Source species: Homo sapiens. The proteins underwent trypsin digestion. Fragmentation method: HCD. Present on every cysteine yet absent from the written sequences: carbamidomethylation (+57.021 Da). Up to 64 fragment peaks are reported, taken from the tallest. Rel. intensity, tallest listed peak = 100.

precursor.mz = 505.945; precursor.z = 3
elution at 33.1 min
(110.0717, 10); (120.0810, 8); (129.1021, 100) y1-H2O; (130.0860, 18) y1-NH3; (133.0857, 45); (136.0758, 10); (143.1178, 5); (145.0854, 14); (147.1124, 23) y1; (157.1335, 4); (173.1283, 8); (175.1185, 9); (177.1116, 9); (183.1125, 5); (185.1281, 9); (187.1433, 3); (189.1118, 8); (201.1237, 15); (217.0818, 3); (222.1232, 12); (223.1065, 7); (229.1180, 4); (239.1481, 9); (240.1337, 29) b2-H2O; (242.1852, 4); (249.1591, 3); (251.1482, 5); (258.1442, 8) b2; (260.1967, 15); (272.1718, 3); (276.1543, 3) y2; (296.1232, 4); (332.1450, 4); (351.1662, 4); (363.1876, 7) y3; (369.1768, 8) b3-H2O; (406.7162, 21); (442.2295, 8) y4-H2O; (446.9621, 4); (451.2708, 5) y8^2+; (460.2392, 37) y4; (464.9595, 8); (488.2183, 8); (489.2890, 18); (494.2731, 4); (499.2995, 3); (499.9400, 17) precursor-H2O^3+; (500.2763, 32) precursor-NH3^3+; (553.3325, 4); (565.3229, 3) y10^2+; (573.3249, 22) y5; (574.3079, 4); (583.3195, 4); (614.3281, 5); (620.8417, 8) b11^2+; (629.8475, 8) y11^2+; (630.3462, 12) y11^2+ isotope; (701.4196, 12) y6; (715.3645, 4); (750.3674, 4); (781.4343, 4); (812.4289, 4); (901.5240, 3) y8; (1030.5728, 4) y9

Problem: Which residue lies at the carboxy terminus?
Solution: Lysine, i.e. K.

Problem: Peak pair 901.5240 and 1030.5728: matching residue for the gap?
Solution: Delta = 129.0488; match: glutamate (E) (residue mass 129.0426).

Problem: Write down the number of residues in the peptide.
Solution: Its length is 13 residues.

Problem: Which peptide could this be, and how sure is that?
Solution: EKEVESLKLPSEK
Match confidence: secure, 99%

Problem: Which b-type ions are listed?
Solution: b2 and b11.

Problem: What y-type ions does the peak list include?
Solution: y1, y2, y3, y4, y5, y6, y8, y9, y10 and y11.